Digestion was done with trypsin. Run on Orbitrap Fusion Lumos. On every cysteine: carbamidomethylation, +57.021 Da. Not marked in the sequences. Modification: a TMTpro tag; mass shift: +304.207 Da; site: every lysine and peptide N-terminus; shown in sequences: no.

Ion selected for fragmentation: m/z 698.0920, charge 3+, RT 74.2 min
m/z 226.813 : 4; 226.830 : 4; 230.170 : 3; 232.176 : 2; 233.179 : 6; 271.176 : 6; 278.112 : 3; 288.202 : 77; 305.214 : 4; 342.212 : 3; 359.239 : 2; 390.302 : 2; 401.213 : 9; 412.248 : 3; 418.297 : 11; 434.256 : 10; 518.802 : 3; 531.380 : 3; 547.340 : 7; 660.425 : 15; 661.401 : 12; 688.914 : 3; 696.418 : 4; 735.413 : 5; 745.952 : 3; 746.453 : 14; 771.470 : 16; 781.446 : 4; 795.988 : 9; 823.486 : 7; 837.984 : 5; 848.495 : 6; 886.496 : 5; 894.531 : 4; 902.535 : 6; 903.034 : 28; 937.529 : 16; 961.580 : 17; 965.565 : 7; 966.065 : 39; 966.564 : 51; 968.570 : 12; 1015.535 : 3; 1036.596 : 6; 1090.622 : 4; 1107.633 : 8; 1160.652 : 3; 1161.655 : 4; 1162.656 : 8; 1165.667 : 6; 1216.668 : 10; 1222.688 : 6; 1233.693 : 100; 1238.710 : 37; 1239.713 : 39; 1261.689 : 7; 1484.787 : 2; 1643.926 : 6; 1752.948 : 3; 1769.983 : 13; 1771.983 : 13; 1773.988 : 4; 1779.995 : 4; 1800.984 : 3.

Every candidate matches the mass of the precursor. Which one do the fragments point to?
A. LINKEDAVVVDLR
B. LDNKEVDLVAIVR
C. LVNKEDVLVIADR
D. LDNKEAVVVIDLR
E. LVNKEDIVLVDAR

Final answer: A, LINKEDAVVVDLR. Looking at matched b and y ions, we get 12 for A, 2 for B, 2 for C, 4 for D and 2 for E.

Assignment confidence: almost certain, 99%
Peak annotations: 288.202 = y2, 771.470 = y7, 886.496 = y8, 1015.535 = y9, 781.446 = y11²⁺, 837.984 = y12²⁺, 418.297 = b1, 531.380 = b2, 661.401 = b6²⁺, 746.453 = b8²⁺, 795.988 = b9²⁺, 903.034 = b11²⁺, 271.176 = y2-NH3, 390.302 = a1, 305.214 = tag ion
Apparently also in the isolation window: ELLYNVAIR [z=2] - 359.239 = y3, 547.340 = b2, 660.425 = b3, 735.413 = y6, 823.486 = b4, 848.495 = y7, 937.529 = b5, 961.580 = y8, 1036.596 = b6, 1107.633 = b7